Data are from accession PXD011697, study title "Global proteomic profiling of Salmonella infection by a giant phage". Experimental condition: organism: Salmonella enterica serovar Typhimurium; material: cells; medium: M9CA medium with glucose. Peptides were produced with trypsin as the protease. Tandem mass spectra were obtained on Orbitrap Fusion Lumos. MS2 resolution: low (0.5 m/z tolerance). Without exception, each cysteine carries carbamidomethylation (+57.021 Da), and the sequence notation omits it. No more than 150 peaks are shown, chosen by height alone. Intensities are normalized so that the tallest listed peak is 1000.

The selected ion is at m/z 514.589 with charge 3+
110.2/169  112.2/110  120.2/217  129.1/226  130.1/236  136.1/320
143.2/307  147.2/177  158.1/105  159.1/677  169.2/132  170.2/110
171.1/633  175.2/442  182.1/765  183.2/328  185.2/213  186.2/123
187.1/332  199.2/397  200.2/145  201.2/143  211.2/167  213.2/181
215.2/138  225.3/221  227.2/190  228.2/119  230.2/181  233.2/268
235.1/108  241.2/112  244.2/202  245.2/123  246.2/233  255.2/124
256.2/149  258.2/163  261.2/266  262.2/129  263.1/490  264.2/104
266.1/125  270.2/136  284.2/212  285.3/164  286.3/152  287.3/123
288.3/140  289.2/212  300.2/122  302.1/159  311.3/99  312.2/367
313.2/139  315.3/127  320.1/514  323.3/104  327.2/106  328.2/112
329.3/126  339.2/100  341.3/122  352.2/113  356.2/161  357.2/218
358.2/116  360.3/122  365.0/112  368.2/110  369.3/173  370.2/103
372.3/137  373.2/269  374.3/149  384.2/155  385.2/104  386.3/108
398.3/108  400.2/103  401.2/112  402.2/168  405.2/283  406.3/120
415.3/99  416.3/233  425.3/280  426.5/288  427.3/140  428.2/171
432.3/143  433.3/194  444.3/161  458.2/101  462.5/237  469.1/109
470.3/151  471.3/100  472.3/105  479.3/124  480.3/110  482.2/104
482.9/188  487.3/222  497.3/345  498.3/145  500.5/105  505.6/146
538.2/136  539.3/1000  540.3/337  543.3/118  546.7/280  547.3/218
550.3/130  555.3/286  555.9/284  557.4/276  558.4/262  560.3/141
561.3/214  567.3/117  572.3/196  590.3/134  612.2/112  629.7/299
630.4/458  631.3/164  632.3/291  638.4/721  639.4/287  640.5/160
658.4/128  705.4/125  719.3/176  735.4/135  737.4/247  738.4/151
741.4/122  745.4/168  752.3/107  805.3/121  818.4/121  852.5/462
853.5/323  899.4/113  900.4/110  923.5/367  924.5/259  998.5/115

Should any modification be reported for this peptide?
Yes; oxidation on M2.

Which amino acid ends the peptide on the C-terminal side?
Residue: arginine (R).

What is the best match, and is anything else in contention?
1. DM(ox)GIWADVVNLHR, 0.99

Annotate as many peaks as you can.
110.2 [imm(H)], 159.1 [imm(W)], 175.2 [y1], 235.1 [a2], 263.1 [b2], 302.1 [b3-18], 312.2 [y2], 320.1 [b3], 369.3 [y6^2+], 425.3 [y3], 433.3 [b4], 462.5 [y8^2+], 539.3 [y4], 540.3 [y4 iso1], 555.3 [y9^2+], 638.4 [y5], 639.4 [y5 iso1], 737.4 [y6], 738.4 [y6 iso1], 805.3 [b7], 852.5 [y7], 853.5 [y7 iso1], 923.5 [y8], 924.5 [y8 iso1]

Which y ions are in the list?
y1, y2, y3, y4, y5, y6, y7, y8 and y9.

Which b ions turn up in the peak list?
b2, b3, b4 and b7.